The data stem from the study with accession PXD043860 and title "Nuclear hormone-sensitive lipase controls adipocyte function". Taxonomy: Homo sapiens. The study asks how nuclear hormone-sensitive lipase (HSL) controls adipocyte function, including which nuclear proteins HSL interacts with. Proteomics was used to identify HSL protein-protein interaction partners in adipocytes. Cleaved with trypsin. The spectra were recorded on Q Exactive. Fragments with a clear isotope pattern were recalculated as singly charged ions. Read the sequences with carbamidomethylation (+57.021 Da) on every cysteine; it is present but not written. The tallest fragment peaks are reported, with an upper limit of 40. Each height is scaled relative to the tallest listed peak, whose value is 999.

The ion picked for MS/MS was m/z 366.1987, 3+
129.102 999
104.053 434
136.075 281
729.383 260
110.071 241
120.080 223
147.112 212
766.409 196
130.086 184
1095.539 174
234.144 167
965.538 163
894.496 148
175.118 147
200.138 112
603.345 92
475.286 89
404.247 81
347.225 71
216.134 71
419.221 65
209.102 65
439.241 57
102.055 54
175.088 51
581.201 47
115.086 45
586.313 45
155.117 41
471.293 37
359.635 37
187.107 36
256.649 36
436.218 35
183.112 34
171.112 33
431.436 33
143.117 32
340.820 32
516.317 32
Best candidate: MAKYQAAVSK (confidence 0.99)
Modified residues: none
Formula: C48H81N13O14S
Calculated monoisotopic mass: 1095.5747 Da
Precursor error: -0.4 ppm
Matched intensity: 67%
Bond coverage: 8 of 9
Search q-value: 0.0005
Taxon: Homo sapiens
Order taken from the database: A7-V8
Labelled peaks:
imm. M	104.05
y1-H2O	129.10
y1-NH3	130.09
imm. Y	136.08
internal AV-CO	143.12
y1	147.11
internal AV	171.11
a2	175.09
internal VS	187.11
internal AK	200.14
y2-H2O	216.13
y2	234.14
y4	404.25
y8-NH3^2+	439.24
y5	475.29
y6-NH3	586.31
y6	603.35
y7	766.41
y8	894.50
y9	965.54